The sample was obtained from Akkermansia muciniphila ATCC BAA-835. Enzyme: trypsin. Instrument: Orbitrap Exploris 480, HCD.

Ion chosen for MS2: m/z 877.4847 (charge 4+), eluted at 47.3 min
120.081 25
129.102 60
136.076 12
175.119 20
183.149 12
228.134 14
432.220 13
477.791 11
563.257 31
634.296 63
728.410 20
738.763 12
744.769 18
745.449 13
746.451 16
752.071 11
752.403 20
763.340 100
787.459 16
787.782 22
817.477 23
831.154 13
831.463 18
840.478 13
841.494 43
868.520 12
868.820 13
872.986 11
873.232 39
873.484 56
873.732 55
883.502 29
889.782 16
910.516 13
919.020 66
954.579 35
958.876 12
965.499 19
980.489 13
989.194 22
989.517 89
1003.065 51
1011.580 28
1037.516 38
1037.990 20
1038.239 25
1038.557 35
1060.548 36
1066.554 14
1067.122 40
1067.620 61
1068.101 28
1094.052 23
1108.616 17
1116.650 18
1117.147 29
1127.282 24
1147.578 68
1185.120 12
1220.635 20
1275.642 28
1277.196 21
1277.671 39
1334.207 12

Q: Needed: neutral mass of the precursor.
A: 3505.910 Da, from (m/z − 1.00728) × 4.

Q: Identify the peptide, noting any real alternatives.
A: KGPIFANLILADEINRAPAKVQSALLEAMQER, 0.99

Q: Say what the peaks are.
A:
imm. F 120.081
y1 175.119
int NL 228.134
y3 432.220
b9²⁺ 477.791
y4 563.257
y5 634.296
b7 728.410
b21³⁺ 744.769
y20³⁺ 752.071
y20³⁺ isotope 752.403
y6 763.340
b22³⁺ 787.459
b8 841.494
precursor-H2O⁴⁺ 872.986
precursor-NH3⁴⁺ 873.232
precursor-NH3⁴⁺ isotope 873.484
precursor-NH3⁴⁺ 2nd isotope 873.732
b16²⁺ 883.502
b17-NH3²⁺ 910.516
b17²⁺ 919.020
b9 954.579
y8 989.517
b19²⁺ 1003.065
y9 1060.548
b20²⁺ 1067.122
b20²⁺ isotope 1067.620
b21²⁺ 1116.650
b21²⁺ isotope 1117.147
y10 1147.578
y21²⁺ 1185.120
y22²⁺ 1220.635
y11 1275.642

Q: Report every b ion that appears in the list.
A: b7, b8, b9, b16, b17, b19, b20, b21 and b22.

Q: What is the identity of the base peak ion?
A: The signal at m/z 763.340 corresponds to y6, namely the last 6 residues (EAMQER), charge 1+.

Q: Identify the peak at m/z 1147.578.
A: The ion y10 accounts for m/z 1147.578: the last 10 residues (SALLEAMQER), charge 1+.